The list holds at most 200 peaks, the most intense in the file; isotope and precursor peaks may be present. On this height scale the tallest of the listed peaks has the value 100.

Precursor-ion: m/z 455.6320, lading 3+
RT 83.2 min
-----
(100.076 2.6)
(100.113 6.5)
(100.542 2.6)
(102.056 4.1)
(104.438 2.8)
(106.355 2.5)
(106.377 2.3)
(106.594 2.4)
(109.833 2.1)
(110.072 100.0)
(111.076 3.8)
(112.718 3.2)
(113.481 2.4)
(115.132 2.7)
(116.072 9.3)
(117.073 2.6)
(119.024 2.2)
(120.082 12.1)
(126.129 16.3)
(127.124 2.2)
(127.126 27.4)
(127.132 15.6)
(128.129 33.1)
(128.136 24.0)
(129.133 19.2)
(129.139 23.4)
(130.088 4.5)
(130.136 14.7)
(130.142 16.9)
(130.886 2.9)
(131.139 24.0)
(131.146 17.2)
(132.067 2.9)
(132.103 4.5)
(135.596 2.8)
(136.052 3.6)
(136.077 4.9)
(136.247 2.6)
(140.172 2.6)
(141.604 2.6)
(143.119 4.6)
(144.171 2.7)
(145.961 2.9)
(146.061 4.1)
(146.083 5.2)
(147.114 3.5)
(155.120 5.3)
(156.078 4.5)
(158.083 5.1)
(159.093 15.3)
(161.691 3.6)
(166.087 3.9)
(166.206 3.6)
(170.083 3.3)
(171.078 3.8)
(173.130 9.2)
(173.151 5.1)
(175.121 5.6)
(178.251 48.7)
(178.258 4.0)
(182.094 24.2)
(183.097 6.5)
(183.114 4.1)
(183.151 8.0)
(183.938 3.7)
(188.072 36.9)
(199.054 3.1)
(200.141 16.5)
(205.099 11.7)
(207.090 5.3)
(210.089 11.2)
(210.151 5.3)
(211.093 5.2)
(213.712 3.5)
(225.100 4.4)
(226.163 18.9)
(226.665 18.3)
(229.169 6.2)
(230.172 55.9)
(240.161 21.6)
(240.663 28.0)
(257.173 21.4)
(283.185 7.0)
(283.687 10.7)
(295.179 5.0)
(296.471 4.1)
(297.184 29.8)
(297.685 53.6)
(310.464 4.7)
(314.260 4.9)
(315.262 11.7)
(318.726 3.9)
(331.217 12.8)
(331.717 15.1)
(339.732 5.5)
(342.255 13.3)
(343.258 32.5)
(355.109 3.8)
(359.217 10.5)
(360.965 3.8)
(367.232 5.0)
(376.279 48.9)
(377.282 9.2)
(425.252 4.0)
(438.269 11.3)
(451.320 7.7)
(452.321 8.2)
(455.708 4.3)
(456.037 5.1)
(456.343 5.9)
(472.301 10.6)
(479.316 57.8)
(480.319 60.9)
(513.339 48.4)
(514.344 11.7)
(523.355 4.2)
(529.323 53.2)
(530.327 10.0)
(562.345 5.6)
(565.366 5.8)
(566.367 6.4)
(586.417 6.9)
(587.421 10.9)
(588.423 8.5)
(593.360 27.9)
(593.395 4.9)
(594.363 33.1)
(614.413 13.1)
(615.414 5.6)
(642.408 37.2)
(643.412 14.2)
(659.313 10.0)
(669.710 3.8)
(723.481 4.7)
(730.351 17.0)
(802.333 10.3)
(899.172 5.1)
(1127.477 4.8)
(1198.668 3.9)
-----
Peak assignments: 376.279 y1 +K(tmt), 513.339 y2 +H, 257.173 y2 2+, 723.481 y4 +PI, 359.217 b1 +(tmt)-E, 472.301 b2 +L, 529.323 b3 +G, 642.408 b4 +L, 614.413 a4, 102.056 Imm-E, 110.072 Imm-H, 230.172 whole tag, 126.129 reporter, 127.124 reporter, 127.126 reporter, 127.132 reporter, 128.129 reporter, 128.136 reporter, 129.133 reporter, 129.139 reporter, 130.136 reporter, 130.142 reporter, 131.139 reporter, 131.146 reporter, 111.076 Imm-H isotope, 377.282 y1 isotope, 514.344 y2 isotope, 530.327 b3 isotope, 615.414 a4 isotope, 643.412 b4 isotope
Candidate: (tmt)-ELGLPIHK(tmt), 95%
Share of listed intensity explained: 40% | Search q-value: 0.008 | Residues whose order the peaks leave open: P5-I6

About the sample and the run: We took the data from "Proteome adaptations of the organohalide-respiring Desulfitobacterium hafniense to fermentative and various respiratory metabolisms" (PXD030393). The sample originates from Desulfitobacterium hafniense DCB-2. Proteolysis was carried out with trypsin. Fragmentation was carried out by HCD, with Orbitrap Fusion Lumos as the instrument.